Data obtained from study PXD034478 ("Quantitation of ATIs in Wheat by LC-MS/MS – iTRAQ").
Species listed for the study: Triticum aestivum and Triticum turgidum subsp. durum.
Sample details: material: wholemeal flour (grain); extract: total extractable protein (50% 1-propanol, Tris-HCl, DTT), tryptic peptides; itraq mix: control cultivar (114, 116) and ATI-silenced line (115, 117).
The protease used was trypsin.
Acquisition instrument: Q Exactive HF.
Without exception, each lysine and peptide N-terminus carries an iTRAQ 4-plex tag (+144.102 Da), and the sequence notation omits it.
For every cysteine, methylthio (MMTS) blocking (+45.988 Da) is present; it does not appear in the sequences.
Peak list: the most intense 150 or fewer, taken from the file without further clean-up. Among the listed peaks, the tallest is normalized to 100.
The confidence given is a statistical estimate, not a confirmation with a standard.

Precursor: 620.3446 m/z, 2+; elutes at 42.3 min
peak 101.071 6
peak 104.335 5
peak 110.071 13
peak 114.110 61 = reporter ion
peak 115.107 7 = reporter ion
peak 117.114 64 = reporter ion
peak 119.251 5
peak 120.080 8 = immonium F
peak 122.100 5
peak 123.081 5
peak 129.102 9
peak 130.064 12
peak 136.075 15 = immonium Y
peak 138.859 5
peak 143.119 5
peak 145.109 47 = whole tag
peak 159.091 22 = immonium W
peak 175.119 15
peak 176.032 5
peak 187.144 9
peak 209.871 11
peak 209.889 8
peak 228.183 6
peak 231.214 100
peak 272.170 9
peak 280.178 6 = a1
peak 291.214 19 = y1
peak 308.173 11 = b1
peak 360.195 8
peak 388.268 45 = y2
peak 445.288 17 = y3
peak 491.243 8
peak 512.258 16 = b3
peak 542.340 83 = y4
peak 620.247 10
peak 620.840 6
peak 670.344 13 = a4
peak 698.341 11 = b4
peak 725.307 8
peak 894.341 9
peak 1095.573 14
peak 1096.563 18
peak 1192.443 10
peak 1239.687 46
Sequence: YFGWPGPK - secure, 99%
PTMs: only the fixed ones
Precursor mass error: +4.4 ppm
Matched intensity: 55%
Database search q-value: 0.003